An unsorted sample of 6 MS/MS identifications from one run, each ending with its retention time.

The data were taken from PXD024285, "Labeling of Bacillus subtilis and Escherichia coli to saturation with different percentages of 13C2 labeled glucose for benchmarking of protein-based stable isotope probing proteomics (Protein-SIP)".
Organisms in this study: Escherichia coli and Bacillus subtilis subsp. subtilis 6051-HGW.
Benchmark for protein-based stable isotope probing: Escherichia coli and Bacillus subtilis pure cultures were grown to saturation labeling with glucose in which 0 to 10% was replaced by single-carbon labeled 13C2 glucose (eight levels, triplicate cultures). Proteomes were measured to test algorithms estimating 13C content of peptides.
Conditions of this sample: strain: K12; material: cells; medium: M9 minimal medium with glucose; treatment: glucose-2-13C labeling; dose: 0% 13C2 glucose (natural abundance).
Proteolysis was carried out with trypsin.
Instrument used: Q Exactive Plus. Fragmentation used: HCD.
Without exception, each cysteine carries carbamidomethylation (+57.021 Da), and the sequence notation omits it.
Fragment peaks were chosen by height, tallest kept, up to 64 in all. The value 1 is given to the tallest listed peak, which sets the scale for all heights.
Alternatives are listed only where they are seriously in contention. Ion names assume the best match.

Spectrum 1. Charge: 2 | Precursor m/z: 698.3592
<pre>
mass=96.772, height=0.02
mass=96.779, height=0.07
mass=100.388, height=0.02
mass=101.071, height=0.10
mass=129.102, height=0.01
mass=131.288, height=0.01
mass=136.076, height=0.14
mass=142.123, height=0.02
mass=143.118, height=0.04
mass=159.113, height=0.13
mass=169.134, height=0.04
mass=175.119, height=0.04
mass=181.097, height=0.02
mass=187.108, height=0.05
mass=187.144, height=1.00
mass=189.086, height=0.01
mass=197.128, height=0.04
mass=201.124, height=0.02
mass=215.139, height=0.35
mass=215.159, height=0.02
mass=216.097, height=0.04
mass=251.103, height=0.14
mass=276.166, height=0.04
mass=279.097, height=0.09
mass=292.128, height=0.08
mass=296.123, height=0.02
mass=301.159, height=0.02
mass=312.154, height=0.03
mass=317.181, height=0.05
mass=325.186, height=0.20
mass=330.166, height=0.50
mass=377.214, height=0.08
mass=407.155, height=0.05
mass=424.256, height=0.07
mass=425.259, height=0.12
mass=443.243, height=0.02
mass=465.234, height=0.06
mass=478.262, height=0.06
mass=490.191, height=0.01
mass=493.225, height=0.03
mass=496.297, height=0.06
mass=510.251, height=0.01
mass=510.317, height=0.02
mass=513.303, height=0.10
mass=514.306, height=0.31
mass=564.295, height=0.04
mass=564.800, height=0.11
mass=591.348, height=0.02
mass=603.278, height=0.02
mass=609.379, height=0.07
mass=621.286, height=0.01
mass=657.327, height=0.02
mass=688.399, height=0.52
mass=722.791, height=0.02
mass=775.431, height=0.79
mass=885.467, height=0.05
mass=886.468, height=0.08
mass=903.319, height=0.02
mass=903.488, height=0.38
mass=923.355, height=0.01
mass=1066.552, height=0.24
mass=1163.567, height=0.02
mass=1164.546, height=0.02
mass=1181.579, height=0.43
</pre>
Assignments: 175.119 y1; 276.166 y2; 377.214 y3; 478.262 y4; 591.348 y5; 688.399 y6; 775.431 y7; 903.488 y8; 1066.552 y9; 1181.579 y10; 215.139 b2; 330.166 b3; 493.225 b4; 621.286 b5; 886.468 y8-17; 443.243 y8-18^2; 1163.567 y10-18; 1164.546 y10-17; 197.128 b2-18; 312.154 b3-18; 603.278 b5-18; 187.144 a2; 465.234 a4; 216.097 int QS; 251.103 int DY-28; 279.097 int DY; 292.128 int YQ; 407.155 int DYQ; 101.071 imm Q; 136.076 imm Y
Rank 1: TLDYQSPLTTTR
Conf.: 99%
Recorded at 73.9 min

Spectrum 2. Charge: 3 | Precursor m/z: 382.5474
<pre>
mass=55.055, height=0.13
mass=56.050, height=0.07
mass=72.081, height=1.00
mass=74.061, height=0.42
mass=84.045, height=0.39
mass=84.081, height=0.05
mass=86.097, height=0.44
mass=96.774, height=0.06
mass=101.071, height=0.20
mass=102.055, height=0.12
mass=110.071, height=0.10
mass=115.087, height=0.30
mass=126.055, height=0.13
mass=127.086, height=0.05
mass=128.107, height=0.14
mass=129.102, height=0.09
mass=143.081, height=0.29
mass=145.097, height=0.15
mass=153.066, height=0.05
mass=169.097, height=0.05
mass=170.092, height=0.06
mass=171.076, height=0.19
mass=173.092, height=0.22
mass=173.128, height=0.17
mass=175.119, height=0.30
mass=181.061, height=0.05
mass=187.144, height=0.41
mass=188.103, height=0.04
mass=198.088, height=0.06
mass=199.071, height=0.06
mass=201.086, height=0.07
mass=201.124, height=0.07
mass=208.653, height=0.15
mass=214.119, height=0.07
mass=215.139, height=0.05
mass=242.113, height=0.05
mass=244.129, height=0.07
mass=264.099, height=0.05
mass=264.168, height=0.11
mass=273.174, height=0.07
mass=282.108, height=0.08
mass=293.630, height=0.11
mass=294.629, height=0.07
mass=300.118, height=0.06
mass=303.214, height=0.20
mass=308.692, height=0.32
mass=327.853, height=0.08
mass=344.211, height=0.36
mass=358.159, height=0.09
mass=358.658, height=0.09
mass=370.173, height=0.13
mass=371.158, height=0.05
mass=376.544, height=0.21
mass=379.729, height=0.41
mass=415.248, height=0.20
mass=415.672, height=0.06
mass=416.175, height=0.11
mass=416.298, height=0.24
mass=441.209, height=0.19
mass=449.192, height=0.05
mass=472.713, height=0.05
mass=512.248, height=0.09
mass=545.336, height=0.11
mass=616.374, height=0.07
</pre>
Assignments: 175.119 y1; 303.214 y2; 416.298 y3; 208.653 y3^2; 545.336 y4; 273.174 y4^2; 616.374 y5; 308.692 y5^2; 344.211 y6^2; 379.729 y7^2; 415.248 y8^2; 264.168 y4-18^2; 198.088 b2-18; 199.071 b2-17; 300.118 b3-17; 370.173 b4-18; 371.158 b4-17; 441.209 b5-18; 512.248 b6-18; 101.071 a1; 188.103 a2; 376.544 parent-18^3; 115.087 int AA-28; 143.081 int AA; 145.097 int TA-28; 173.092 int TA; 201.086 int AE; 214.119 int AAA; 244.129 int TAA; 74.061 imm T; 84.045 imm E-18; 84.081 imm K-17; 86.097 imm L/I; 102.055 imm E
Rank 1: QSTAAAAEIKR
Conf.: 99%
Recorded at 40.2 min

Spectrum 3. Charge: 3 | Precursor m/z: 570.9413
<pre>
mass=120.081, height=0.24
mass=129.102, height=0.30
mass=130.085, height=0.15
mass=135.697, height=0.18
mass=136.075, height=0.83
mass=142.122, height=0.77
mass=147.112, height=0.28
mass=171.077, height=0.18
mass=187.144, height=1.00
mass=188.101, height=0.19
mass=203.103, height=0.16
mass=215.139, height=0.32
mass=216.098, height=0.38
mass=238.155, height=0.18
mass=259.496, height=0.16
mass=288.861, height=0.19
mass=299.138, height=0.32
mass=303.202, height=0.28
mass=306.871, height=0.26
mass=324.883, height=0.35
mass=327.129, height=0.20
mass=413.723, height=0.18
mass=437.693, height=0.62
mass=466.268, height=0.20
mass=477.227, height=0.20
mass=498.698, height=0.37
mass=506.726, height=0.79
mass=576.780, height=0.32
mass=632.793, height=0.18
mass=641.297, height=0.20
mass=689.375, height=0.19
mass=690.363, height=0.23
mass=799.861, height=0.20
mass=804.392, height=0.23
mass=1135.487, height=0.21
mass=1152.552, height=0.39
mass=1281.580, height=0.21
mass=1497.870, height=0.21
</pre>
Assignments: 147.112 y1; 303.202 y3; 466.268 y4; 690.363 y6; 804.392 y7; 1152.552 y11; 576.780 y11^2; 1281.580 y12; 641.297 y12^2; 215.139 b2; 129.102 y1-18; 130.085 y1-17; 632.793 y12-17^2; 187.144 a2; 188.101 int TN-28; 216.098 int TN; 120.081 imm F; 136.075 imm Y
Rank 1: ITNTEGGSFNSHYGVK
Conf.: 99%
Recorded at 55.5 min

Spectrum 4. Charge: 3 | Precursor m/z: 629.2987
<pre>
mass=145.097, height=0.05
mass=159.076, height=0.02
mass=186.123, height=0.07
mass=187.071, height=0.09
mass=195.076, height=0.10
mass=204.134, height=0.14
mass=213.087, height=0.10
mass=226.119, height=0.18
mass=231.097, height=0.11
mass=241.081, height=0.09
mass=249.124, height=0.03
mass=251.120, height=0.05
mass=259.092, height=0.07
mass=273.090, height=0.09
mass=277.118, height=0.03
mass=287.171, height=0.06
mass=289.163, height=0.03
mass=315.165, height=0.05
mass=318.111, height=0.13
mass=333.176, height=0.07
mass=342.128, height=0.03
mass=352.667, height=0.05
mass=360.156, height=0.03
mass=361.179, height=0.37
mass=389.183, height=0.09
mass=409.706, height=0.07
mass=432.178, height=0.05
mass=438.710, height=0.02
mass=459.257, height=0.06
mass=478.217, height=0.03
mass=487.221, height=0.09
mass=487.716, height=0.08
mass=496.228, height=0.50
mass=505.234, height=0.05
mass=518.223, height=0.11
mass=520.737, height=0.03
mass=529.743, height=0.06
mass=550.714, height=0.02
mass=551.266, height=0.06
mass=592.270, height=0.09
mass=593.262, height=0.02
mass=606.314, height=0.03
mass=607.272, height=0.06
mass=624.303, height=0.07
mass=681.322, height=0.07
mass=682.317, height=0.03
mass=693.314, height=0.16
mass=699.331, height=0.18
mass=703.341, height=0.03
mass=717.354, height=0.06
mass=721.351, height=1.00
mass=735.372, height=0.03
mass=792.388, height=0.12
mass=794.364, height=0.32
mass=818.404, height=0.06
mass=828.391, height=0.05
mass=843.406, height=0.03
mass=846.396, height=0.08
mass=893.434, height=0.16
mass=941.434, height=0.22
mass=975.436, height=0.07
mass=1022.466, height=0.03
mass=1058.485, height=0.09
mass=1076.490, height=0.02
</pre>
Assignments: 204.134 y2; 333.176 y3; 624.303 y5; 721.351 y6; 361.179 y6^2; 792.388 y7; 893.434 y8; 735.372 y13^2; 259.092 b2; 186.123 y2-18; 315.165 y3-18; 607.272 y5-17; 703.341 y6-18; 352.667 y6-17^2; 438.710 y8-17^2; 241.081 b2-18; 342.128 b3-18; 699.331 b7-18; 846.396 b8-18; 975.436 b9-18; 1076.490 b10-18; 231.097 a2; 159.076 int TG; 226.119 int PQ; 249.124 int FE-28; 277.118 int FE; 287.171 int TGK; 389.183 int PQY; 518.223 int PQYE
Rank 1: EETGKTAFETAPQYEGK
Conf.: 99%
Looks chimeric with: DAMFTTSSENR [z=2] - 187.071 b2; 289.163 y2; 318.111 b3; 505.234 y4; 592.270 y5; 693.314 y6; 794.364 y7; 941.434 y8
Recorded at 58.4 min

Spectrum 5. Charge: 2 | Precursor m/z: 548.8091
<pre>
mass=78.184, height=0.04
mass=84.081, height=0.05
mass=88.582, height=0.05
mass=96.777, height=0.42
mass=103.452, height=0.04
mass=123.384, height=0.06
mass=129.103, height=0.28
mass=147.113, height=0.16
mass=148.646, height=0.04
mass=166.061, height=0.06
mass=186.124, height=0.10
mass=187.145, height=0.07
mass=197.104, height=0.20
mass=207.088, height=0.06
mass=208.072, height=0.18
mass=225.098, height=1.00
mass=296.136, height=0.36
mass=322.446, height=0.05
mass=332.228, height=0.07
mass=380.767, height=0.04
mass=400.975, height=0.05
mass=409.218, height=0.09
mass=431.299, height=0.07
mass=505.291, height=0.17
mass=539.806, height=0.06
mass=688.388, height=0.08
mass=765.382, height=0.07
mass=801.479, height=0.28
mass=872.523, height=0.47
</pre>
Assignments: 147.113 y1; 332.228 y3; 431.299 y4; 688.388 y6; 801.479 y7; 872.523 y8; 505.291 y9^2; 225.098 b2; 296.136 b3; 409.218 b4; 765.382 b7; 129.103 y1-18; 207.088 b2-18; 197.104 a2; 539.806 parent-18^2; 186.124 int GK; 84.081 imm K-17
Rank 1: SHAIEQVGKK
Conf.: 99%
Recorded at 36.8 min

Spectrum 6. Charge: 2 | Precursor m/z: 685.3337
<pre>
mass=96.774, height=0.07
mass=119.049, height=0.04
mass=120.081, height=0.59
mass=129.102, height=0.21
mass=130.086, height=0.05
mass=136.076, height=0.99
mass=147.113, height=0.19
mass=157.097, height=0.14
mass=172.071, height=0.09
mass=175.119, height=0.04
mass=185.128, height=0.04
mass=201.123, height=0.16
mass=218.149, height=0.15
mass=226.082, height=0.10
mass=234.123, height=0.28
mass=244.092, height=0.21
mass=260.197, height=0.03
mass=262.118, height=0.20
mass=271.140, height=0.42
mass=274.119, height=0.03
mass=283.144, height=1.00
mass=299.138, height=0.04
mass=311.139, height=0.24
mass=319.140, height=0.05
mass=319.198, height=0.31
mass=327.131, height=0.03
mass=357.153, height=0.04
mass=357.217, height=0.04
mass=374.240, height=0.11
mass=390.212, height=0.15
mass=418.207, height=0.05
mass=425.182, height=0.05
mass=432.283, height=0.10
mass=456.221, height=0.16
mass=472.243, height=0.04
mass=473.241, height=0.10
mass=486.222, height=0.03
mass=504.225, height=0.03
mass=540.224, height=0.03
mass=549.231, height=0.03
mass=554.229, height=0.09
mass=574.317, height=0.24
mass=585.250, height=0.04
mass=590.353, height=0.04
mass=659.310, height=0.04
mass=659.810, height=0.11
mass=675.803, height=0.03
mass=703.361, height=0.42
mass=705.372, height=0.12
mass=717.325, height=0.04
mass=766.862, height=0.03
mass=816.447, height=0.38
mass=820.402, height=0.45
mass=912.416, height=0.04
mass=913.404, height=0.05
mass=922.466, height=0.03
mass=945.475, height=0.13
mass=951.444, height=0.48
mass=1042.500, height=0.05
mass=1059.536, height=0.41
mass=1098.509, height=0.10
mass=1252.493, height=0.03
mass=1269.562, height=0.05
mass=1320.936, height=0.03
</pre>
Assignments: 147.113 y1; 260.197 y2; 374.240 y3; 574.317 y5; 703.361 y6; 816.447 y7; 1059.536 y9; 311.139 b2; 425.182 b3; 554.229 b4; 129.102 y1-18; 130.086 y1-17; 357.217 y3-17; 1042.500 y9-17; 283.144 a2; 226.082 int NE-18; 234.123 int FN-28; 244.092 int NE; 262.118 int FN; 486.222 int NELE; 120.081 imm F; 136.076 imm Y
Rank 1: YFNELEAENIK
Conf.: 99%
Looks chimeric with: VGNFMDDSAITAK [z=2] - 157.097 b2; 218.149 y2; 271.140 b3; 319.198 y3; 418.207 b4; 432.283 y4; 590.353 y6; 820.402 y8; 951.444 y9; 1098.509 y10
Recorded at 77.3 min